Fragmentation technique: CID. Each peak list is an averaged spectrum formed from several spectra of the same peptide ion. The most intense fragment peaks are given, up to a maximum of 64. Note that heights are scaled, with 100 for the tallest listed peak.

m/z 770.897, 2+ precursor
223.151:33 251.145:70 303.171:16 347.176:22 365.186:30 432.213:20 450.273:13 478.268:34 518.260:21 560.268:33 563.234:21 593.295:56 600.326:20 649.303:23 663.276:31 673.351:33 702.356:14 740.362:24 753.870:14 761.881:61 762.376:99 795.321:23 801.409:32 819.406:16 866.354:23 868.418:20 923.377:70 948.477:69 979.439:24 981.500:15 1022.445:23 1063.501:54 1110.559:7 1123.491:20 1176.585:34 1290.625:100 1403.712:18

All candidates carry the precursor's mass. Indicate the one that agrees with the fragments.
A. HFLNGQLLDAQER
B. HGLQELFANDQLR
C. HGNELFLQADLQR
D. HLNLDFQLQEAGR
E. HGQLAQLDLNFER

HLNLDFQLQEAGR, labeled D. The counts of b and y ions that match are 3 for A, 3 for B, 3 for C, 18 for D and 3 for E.

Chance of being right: 0.99
Assignments: 1290.63 = y11, 762.38 = parent-17^2+, 251.15 = b2, 948.48 = y8, 761.88 = parent-18^2+, 593.30 = b5, 1063.50 = y9, 478.27 = b4, 1176.59 = y10, 560.27 = y5, 673.35 = y6, 223.15 = a2, 801.41 = y7, 365.19 = b3, 740.36 = b6, 347.18 = b3-18, 432.21 = y4, 868.42 = b7, 1403.71 = y12, 303.17 = y3, 981.50 = b8, 702.36 = y12^2+, 450.27 = a4